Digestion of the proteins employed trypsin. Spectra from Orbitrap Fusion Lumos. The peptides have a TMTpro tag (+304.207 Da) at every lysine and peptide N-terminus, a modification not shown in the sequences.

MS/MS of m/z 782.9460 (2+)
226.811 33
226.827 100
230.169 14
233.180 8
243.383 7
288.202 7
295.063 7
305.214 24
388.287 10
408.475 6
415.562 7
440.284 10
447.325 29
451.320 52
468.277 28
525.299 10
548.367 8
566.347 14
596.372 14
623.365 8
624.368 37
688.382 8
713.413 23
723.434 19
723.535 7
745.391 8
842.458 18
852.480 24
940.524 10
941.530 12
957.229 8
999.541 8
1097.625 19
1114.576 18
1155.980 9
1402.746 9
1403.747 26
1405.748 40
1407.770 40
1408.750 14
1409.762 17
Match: YGVVEFDK
ID confidence: confident, 99%
Other contenders: none in contention
PTMs: only the fixed ones
Elemental formula: C61[13C]14H115N11[15N]4O20
Theoretical neutral mass: 1563.8794 Da
Matched intensity: 43%
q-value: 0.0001
From protein: Glucose-1-phosphate thymidylyltransferase (rfbA, Q6MLY3)
Position in protein: 147-154
Observed mass: 1563.877 Da
Fragment ions:
305.214 cleaved tag
440.284 a1
451.320 y1
468.277 b1
525.299 b2
566.347 y2
596.372 a3
624.368 b3
713.413 y3
723.434 b4
842.458 y4
852.480 b5
941.530 y5
999.541 b6
1097.625 y7
1114.576 b7